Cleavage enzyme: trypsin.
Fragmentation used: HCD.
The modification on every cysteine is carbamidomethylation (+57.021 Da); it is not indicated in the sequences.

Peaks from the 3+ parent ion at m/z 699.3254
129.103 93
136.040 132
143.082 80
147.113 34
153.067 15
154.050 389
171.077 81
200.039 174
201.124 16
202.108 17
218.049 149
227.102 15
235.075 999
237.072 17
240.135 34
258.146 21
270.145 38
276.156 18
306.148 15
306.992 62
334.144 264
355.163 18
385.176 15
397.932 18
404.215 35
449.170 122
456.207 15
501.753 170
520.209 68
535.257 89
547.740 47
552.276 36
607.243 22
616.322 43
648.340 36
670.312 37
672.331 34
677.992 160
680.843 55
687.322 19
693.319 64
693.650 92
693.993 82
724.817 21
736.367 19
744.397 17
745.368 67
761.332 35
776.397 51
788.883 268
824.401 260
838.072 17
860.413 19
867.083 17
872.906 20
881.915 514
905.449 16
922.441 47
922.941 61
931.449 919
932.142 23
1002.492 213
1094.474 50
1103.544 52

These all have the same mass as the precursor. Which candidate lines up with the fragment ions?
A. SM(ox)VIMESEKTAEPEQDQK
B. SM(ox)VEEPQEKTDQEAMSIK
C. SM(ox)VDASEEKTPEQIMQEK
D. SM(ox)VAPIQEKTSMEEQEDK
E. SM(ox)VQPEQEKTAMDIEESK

Answer: C, SM(ox)VDASEEKTPEQIMQEK. Matched b and y ions: 5 for A, 5 for B, 26 for C, 5 for D and 5 for E.

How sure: secure, 99%
Ions assigned: 147.113 -> y(1) | 276.156 -> y(2) | 404.215 -> y(3) | 535.257 -> y(4) | 648.340 -> y(5) | 776.397 -> y(6) | 905.449 -> y(7) | 1002.492 -> y(8) | 501.753 -> y(8)^2 | 1103.544 -> y(9) | 552.276 -> y(9)^2 | 616.322 -> y(10)^2 | 680.843 -> y(11)^2 | 745.368 -> y(12)^2 | 788.883 -> y(13)^2 | 824.401 -> y(14)^2 | 881.915 -> y(15)^2 | 931.449 -> y(16)^2 | 670.312 -> y(17)^3 | 235.075 -> b(2) | 334.144 -> b(3) | 449.170 -> b(4) | 520.209 -> b(5) | 607.243 -> b(6) | 1094.474 -> b(10) | 547.740 -> b(10)^2 | 724.817 -> b(13)^2 | 129.103 -> y(1)-H2O | 258.146 -> y(2)-H2O | 672.331 -> y(11)-NH3^2 | 736.367 -> y(12)-H2O^2 | 872.906 -> y(15)-H2O^2 | 922.441 -> y(16)-H2O^2 | 922.941 -> y(16)-NH3^2 | 171.077 -> b(2)-CH4SO | 270.145 -> b(3)-CH4SO | 385.176 -> b(4)-CH4SO | 456.207 -> b(5)-CH4SO | 306.148 -> a(3) | 677.992 -> precursor-CH4SO^3 | 693.319 -> precursor-H2O^3 | 693.650 -> precursor-NH3^3 | 227.102 -> int(PE) | 355.163 -> int(PEQ)